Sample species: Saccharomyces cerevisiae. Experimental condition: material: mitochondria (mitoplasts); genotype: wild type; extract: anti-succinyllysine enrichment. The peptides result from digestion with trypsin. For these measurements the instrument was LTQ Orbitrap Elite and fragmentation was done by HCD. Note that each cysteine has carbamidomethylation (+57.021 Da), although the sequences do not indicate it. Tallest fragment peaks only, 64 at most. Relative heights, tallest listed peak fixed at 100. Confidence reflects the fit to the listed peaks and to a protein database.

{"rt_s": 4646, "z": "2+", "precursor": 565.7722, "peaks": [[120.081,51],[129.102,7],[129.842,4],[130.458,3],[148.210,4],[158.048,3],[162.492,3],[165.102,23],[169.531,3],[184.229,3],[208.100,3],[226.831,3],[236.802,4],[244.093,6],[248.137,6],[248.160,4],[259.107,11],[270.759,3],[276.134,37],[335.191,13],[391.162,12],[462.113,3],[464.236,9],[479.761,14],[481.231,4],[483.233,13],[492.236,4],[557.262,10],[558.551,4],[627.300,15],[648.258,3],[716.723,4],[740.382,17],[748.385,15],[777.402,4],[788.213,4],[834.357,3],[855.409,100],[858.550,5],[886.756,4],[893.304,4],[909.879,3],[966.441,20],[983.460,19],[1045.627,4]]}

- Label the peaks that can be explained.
  855.409 is y7+ | 120.081 is imm F | 276.134 is b2+ | 966.441 is y8-NH3+ | 983.460 is y8+ | 740.382 is y6+ | 627.300 is y5+ | 335.191 is y3+ | 483.233 is y8-H2O++ | 391.162 is b3+ | 259.107 is b2-NH3+ | 557.262 is parent-NH3++ | 464.236 is y4+ | 129.102 is y1-H2O+ | 244.093 is internal QD | 248.137 is a2+ | 248.160 is y2+ | 492.236 is y8++

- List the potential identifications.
  FQDLYESTK
Conf.: firm

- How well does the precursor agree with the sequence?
  The calculated m/z comes out at 565.7719, for an error of +0.6 ppm.